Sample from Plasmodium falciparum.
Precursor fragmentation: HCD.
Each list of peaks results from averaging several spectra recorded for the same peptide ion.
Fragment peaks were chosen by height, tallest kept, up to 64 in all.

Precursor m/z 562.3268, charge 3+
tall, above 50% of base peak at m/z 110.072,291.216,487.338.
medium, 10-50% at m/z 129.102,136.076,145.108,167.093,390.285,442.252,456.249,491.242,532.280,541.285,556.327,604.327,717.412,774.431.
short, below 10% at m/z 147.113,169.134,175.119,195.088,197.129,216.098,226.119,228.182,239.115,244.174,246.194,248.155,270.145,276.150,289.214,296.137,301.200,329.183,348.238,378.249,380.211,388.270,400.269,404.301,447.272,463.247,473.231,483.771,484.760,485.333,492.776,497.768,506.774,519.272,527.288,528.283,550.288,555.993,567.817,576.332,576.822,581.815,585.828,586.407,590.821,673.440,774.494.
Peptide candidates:
  [iTRAQ4plex]-MSQLLGHTSVPVK[iTRAQ4plex], probability 99%
Monoisotopic mass: 1683.9585 Da; Bonds covered: 11 of 12; Stretches of unproven order: S2-Q3
Annotation:
ion	m/z
y1	291.22
y2	390.29
y3	487.34
y3^2+	244.17
y4	586.41
y5	673.44
y6	774.49
b1	276.15
b3	491.24
b4	604.33
b5	717.41
b6	774.43
b7^2+	456.25
b8^2+	506.77
b9^2+	550.29
y7-18^2+	447.27
b3-18	473.23
b8-18^2+	497.77
b9-18^2+	541.29
b10-18^2+	590.82
a1	248.16
a3	463.25
a4	576.33
prec-18^3+	556.33
internal GH-28	167.09
internal VP-28	169.13
internal GH	195.09
internal VP	197.13
internal SQ	216.10
internal HT	239.12
internal GHT	296.14
internal SQL	329.18
Imm-H	110.07
tag ion	145.11